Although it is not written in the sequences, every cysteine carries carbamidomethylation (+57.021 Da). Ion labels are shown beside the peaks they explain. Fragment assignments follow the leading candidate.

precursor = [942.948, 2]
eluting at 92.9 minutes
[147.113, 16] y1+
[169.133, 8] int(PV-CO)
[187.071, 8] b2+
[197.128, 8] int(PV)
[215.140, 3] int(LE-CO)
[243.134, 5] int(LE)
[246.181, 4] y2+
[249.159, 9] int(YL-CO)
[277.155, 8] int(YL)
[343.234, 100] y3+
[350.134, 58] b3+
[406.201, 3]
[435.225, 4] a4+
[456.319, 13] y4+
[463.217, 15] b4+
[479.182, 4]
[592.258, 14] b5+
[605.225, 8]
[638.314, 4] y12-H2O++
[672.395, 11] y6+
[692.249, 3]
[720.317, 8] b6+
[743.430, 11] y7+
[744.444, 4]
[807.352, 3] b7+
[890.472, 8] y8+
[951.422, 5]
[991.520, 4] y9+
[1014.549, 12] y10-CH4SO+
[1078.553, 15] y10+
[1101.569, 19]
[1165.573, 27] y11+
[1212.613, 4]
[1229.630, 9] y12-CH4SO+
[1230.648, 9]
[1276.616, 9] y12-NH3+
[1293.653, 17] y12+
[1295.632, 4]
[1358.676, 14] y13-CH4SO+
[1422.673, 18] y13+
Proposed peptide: ADYLEQSSTM[+15.9949]ASEIPVK 0.99
Molecular formula: C80H129N19O31S
Monoisotopic mass: 1883.8823 Da
Bond coverage: 14 of 16
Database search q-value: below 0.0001

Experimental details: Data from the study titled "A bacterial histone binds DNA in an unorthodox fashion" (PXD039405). Conditions of this sample: organism: Bdellovibrio bacteriovorus; material: cells; extract: whole cell extract; method: Q Exactive, HCD, 120 min gradient. Proteins were subjected to digestion with trypsin. Note that fragmentation was by HCD.